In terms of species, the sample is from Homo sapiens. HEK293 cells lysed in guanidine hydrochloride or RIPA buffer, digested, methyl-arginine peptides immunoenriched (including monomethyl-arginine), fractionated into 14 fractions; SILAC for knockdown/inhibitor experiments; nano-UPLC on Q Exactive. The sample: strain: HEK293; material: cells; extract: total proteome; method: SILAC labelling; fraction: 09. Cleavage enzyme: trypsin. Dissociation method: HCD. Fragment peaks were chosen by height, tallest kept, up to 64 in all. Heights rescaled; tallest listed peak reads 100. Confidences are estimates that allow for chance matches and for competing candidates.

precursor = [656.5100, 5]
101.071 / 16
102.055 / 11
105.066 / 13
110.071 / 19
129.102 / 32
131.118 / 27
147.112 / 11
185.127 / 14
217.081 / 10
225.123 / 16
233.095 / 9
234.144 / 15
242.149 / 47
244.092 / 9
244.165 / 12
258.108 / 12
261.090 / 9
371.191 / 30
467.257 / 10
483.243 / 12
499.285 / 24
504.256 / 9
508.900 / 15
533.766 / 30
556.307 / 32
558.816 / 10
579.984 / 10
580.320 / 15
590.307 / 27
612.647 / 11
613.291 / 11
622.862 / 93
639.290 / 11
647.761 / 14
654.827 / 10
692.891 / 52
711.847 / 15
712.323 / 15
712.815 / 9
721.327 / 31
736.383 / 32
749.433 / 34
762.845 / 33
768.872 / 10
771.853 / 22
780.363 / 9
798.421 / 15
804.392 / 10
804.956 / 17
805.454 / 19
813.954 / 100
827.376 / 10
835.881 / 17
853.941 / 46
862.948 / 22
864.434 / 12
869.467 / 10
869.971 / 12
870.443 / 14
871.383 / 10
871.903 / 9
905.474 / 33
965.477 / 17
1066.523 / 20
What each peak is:
mz,ion
147.112,y1 +K
234.144,y2 +S
499.285,y5 +PPA
556.307,y6 +G
864.434,y9 +NGH
965.477,y10 +T
483.243,y10²⁺
1066.523,y11 +T
533.766,y11²⁺
590.307,y12²⁺ +L
654.827,y13²⁺ +E
711.847,y14²⁺ +N
768.872,y15²⁺ +N
804.392,y16²⁺ +A
870.443,b7
504.256,b8²⁺ +H
613.291,b10²⁺ +MS
721.327,b12²⁺ +SE
771.853,b13²⁺ +T
835.881,b14²⁺ +Q
129.102,y1-H2O
712.323,b12-H2O²⁺
712.815,b12-NH3²⁺
762.845,b13-H2O²⁺
101.071,imm. Q
102.055,imm. E
110.071,imm. H
Best match: KFEQSHLHMSSETQANNELTTNGHGPPASK at M+1
Probability correct: 90%
Calculated mass: 3276.5218 Da | Cleavages seen: 17 of 29 | Protein: DNA polymerase delta subunit 3 (POLD3, Q15054) | Protein positions: 154-183 | Observed mass: 3277.514 Da (M+1 peak) | Stretches of unproven order: K1-L7, M9-S10, S11-E12, N22-H24, P26-A28